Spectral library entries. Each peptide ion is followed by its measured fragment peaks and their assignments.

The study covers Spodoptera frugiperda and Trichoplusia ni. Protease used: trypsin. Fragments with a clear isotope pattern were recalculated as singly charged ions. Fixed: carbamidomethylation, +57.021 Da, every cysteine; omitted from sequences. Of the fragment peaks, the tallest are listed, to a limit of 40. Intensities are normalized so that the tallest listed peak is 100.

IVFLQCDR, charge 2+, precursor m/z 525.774
120.081|7 (imm(F))
129.102|2
130.086|2
147.113|2
175.119|5 (y_1)
185.165|32 (a_2)
197.127|1
213.160|17 (b_2)
215.139|1
219.150|2 (internal VF-CO)
226.119|2
233.165|7 (internal FL-CO)
247.144|1 (internal VF)
261.162|2 (internal FL)
262.139|2
315.207|1
360.229|5 (b_3)
380.181|1
388.694|2
419.696|2 (y_6²⁺)
433.151|1 (y_3-NH3)
441.248|1
450.177|7 (y_3)
488.937|1
560.228|2 (y_4-H2O)
561.208|3 (y_4-NH3)
578.236|26 (y_4)
622.295|2
639.325|2
691.319|26 (y_5)
702.860|1
731.364|2
759.356|1
821.359|2 (y_6-NH3)
838.388|100 (y_6)
937.458|14 (y_7)
1068.562|3
1085.584|3
1146.634|1
1275.666|3
Match probability: 99%

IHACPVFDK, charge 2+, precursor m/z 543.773
129.102|10 (y_1-H2O)
130.086|7 (y_1-NH3)
136.076|7
143.118|4
147.113|15 (y_1)
166.061|26
175.119|3
181.109|2 (internal HA-CO)
185.164|2
197.130|2 (internal PV)
209.104|7 (internal HA)
223.156|7 (a_2)
234.124|12
251.150|40 (b_2)
262.140|13 (y_2)
322.187|9 (b_3)
325.187|9
325.679|2
369.133|2 (internal HAC)
372.223|2
409.208|20 (y_3)
428.197|3 (internal ACPV)
459.223|4 (internal PVFD)
479.729|2
482.219|9 (b_4)
565.265|2
605.328|26 (y_5)
646.337|6
663.329|2
678.339|3 (b_6)
701.363|3
708.292|2
710.362|12
712.332|2
765.352|16
766.370|4
836.398|73 (y_7)
940.442|4 (b_8)
973.457|100 (y_8)
1085.542|32
Match probability: 99%

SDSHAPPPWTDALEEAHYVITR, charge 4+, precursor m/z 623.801
120.081|9
130.065|23
159.092|24 (imm(W))
217.082|21 (internal TD)
284.135|10
286.140|10
288.120|36 (internal TDA)
298.128|28 (b_6²⁺)
389.252|20 (y_3)
394.725|9 (y_6²⁺)
395.181|31 (b_8²⁺)
483.311|10
488.322|21 (y_4)
498.195|34 (b_5)
501.286|9
511.305|42
559.301|78
595.247|62 (b_6)
596.395|12
651.369|52
651.854|10
674.290|31 (b_7-H2O)
692.299|100 (b_7)
692.310|25
788.449|38 (y_6)
789.436|24
847.530|26
852.418|24 (y_14²⁺)
859.480|32 (y_7)
892.438|10 (y_15-NH3²⁺)
920.467|13
928.456|22
988.519|49 (y_8)
1088.555|19
1117.561|77 (y_9)
1132.666|38
1230.651|47 (y_10)
1416.712|67 (y_12)
1517.761|100 (y_13)
1989.685|16
Match probability: 99%

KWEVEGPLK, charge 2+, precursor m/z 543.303
121.146|2
129.093|2
129.103|45 (y_1-H2O)
129.113|3
130.086|8 (y_1-NH3)
131.257|1
135.992|2
145.343|2
147.113|14 (y_1)
157.133|3
159.092|5 (imm(W))
173.129|2
175.119|9
192.272|2
201.124|2
249.867|3
260.198|2 (y_2)
270.162|2
272.136|5
297.119|3
298.154|8 (b_2-NH3)
305.209|2
325.186|3
357.250|10 (y_3)
414.271|22 (y_4)
426.202|3
444.223|4 (b_3)
446.007|3
500.872|8
527.295|4
642.381|16 (y_6)
729.357|11 (b_6)
753.416|8 (y_7-H2O)
771.425|54 (y_7)
822.406|3
939.492|4 (b_8)
957.505|98 (y_8)
1068.578|27
1085.608|100
Match probability: 99%